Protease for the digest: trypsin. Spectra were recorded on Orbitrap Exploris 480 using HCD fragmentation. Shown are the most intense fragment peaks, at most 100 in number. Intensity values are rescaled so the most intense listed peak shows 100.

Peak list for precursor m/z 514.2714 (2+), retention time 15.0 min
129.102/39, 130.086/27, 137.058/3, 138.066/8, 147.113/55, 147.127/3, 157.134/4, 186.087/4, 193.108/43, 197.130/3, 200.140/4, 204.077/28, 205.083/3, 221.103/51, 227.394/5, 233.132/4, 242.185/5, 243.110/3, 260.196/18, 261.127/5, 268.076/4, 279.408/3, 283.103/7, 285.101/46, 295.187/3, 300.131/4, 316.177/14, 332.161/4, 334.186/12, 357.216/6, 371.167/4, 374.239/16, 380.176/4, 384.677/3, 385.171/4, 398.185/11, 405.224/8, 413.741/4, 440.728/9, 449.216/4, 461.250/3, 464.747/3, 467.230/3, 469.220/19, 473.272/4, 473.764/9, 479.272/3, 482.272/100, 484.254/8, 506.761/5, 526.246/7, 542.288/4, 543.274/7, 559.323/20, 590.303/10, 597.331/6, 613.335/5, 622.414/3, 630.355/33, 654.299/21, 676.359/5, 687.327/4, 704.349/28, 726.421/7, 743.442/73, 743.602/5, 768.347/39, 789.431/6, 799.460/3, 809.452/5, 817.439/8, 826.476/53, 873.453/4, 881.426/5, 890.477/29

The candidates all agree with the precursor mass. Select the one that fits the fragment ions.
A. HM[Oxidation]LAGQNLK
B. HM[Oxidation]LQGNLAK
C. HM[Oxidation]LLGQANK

A
Count the b and y ions that match: 15 for A, 8 for B and 7 for C.

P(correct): 0.99
Peak assignments: p-CH4SO++ at 482.272; y7 at 743.442; y1 at 147.113; y8-CH4SO at 826.476; b2-CH4SO at 221.103; b2 at 285.101; b7 at 768.347; y1-H2O at 129.102; y6 at 630.355; y8 at 890.477; b7-CH4SO at 704.349; y1-NH3 at 130.086; b6 at 654.299; y5 at 559.323; b4 at 469.220; y2 at 260.196; y3 at 374.239; b3-CH4SO at 334.186; b3 at 398.185; b6-CH4SO at 590.303; b4-CH4SO at 405.224; b5 at 526.246; y7-NH3 at 726.421; y3-NH3 at 357.216; M[Oxidation]L internal at 261.127; b8 at 881.426; y2-H2O at 242.185; y6-NH3 at 613.335; M[Oxidation]L-CO internal at 233.132; b3-H2O at 380.176; y5-NH3 at 542.288; GQ internal at 186.087; M[Oxidation]LA internal at 332.161; GQN internal at 300.131; AGQN internal at 371.167; y8-NH3 at 873.453; b7++ at 384.677; QN internal at 243.110